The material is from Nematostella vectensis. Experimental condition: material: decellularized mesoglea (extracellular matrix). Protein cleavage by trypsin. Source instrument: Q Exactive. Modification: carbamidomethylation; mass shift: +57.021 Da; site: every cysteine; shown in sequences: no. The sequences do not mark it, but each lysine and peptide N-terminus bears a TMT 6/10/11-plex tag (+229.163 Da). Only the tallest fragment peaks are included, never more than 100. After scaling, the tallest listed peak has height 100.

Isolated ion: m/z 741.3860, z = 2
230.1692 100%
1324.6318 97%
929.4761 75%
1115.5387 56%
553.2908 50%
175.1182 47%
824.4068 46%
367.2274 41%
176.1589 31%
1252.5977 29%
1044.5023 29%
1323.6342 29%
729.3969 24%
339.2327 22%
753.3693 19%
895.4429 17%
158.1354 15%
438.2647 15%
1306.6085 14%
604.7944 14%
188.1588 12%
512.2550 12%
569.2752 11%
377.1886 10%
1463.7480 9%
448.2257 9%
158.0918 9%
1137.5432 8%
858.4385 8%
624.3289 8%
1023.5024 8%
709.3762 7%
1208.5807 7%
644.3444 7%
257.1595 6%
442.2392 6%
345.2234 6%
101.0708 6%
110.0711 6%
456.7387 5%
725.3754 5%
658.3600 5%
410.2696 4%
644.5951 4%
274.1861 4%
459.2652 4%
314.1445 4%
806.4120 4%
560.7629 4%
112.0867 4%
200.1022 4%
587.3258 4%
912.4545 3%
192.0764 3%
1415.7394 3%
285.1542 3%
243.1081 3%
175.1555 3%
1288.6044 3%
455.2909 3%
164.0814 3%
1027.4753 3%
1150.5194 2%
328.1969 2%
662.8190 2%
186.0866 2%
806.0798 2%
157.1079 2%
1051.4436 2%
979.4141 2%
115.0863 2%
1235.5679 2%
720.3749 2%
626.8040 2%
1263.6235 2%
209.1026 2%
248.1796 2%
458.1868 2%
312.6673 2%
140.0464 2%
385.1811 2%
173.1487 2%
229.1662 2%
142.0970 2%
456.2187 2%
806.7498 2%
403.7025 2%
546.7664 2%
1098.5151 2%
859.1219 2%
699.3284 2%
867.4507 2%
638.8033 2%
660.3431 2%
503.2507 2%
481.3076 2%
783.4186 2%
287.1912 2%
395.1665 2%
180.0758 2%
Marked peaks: y1 +R = 175.12; y2 +V = 274.19; y3 +A = 345.22; y4 +N = 459.27; y5 +Q = 587.33; y6 +A = 658.36; y7 +A = 729.40; y8 +E = 858.44; y9 +A = 929.48; y10 +D = 1044.50; y11 +A = 1115.54; b1 +H = 367.23; b2 +A = 438.26; b3 +D = 553.29; b4 +A = 624.33; b5 +E = 753.37; b6 +A = 824.41; b7 +A = 895.44; b7++ = 448.23; b8 +Q = 1023.50; b8++ = 512.26; b9 +N = 1137.54; b9++ = 569.28; b10 +A = 1208.58; b10++ = 604.79; y1-H2O = 157.11; y1-NH3 = 158.09; y2-NH3 = 257.16; y3-NH3 = 328.20; y4-NH3 = 442.24; y9-NH3 = 912.45; y10-NH3 = 1027.48; y11-NH3 = 1098.52; b6-H2O++ = 403.70; b8-H2O++ = 503.25; b9-NH3++ = 560.76; a1 = 339.23; a2 = 410.27; a5 = 725.38; a7 = 867.45; internal NA = 186.09; internal AQ = 200.10; internal QN = 243.11; internal NAV = 285.15; internal AQN = 314.14; internal AAQN = 385.18; immonium Q = 101.07; immonium H = 110.07; immonium R-NH3 = 112.09; tag ion = 230.17
Putative peptide: HADAEAAQNAVR
Match confidence: 0.99
PTMs: only the fixed ones | Error: -0.7 ppm | Share of listed intensity explained: 68% | Bonds covered: 11 of 11 | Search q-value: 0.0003 | Observed mass: 1480.757 Da